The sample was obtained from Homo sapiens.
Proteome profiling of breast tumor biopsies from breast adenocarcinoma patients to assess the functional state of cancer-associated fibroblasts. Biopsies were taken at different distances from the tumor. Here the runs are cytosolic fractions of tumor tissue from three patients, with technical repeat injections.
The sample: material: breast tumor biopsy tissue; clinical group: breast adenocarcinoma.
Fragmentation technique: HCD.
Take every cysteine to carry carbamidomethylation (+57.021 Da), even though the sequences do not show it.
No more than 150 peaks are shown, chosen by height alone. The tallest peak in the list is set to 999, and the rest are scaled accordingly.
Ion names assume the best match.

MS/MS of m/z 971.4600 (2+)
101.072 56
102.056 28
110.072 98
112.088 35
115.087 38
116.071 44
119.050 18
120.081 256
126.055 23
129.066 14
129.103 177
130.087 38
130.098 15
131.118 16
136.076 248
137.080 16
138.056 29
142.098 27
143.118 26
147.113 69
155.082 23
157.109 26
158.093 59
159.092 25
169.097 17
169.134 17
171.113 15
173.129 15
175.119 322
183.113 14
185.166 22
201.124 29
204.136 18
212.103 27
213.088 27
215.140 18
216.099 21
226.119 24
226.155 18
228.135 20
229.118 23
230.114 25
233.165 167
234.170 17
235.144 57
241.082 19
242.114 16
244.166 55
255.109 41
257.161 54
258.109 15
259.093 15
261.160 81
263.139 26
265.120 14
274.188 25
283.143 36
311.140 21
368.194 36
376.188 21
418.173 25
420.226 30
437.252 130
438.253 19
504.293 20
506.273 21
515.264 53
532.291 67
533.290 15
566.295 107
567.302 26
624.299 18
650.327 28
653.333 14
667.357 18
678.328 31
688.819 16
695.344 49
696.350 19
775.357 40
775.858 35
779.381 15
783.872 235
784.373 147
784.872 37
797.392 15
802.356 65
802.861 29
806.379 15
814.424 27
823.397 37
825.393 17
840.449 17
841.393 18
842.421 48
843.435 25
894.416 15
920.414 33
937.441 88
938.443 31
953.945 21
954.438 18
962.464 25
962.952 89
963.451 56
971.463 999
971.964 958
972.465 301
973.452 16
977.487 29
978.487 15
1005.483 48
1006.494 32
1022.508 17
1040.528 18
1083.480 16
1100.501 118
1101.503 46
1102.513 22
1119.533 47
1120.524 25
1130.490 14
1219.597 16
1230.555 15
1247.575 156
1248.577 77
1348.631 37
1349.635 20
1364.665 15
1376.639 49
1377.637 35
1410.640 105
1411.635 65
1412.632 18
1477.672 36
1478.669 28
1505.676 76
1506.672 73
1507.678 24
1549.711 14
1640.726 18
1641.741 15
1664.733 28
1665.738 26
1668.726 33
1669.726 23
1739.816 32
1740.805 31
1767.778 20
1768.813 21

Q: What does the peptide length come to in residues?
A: Its length is 14 residues.

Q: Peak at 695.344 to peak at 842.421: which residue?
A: For a gap of 147.077, the match is phenylalanine (F), with residue mass 147.068.

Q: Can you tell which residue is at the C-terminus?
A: R = arginine.

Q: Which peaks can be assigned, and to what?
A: 175.119 [y1], 274.188 [y2], 437.252 [y3], 566.295 [y4], 823.397 [y6], 937.441 [y7], 1100.501 [y8], 1410.640 [y10], 783.872 [y11++], 841.393 [y12++], 261.160 [b2], 376.188 [b3], 532.291 [b4], 695.344 [b5], 842.421 [b6], 1005.483 [b7], 1119.533 [b8], 1247.575 [b9], 624.299 [b9++], 1376.639 [b10], 688.819 [b10++], 1505.676 [b11], 1668.726 [b12], 157.109 [y1-H2O], 158.093 [y1-NH3], 257.161 [y2-NH3], 420.226 [y3-NH3], 806.379 [y6-NH3], 920.414 [y7-NH3], 1083.480 [y8-NH3], 1549.711 [y11-NH3], 775.357 [y11-NH3++], 1664.733 [y12-NH3], 515.264 [b4-NH3], 678.328 [b5-NH3], 825.393 [b6-NH3], 1230.555 [b9-NH3], 233.165 [a2], 504.293 [a4], 667.357 [a5], 814.424 [a6], 977.487 [a7], 1219.597 [a9], 1348.631 [a10], 1477.672 [a11], 962.464 [precursor-H2O++], 962.952 [precursor-NH3++], 971.463 [precursor++], 201.124 [internal-LD-CO], 229.118 [internal-LD], 230.114 [internal-QE-CO], 235.144 [internal-YV-CO], 241.082 [internal-EE-H2O], 258.109 [internal-QE], 259.093 [internal-EE], 263.139 [internal-YV], 283.143 [internal-YF-CO], 311.140 [internal-YF], 101.072 [imm Q], 102.056 [imm E], 112.088 [imm R-NH3], 120.081 [imm F], 136.076 [imm Y], 137.080 [imm Y isotope], 234.170 [a2 isotope], 438.253 [y3 isotope], 533.290 [b4 isotope], 567.302 [y4 isotope], 696.350 [b5 isotope], 775.858 [y11-NH3++ isotope], 784.373 [y11++ isotope], 784.872 [y11++ 2nd isotope], 938.443 [y7 isotope], 963.451 [precursor-NH3++ isotope], 971.964 [precursor++ isotope], 972.465 [precursor++ 2nd isotope], 978.487 [a7 isotope], 1006.494 [b7 isotope], 1101.503 [y8 isotope], 1102.513 [y8 2nd isotope], 1248.577 [b9 isotope], 1349.635 [a10 isotope], 1377.637 [b10 isotope], 1411.635 [y10 isotope], 1412.632 [y10 2nd isotope], 1478.669 [a11 isotope], 1506.672 [b11 isotope], 1507.678 [b11 2nd isotope], 1665.738 [y12-NH3 isotope], 1669.726 [b12 isotope]

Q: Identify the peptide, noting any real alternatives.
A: FLDRYFYNQEEYVR
Conf.: 99%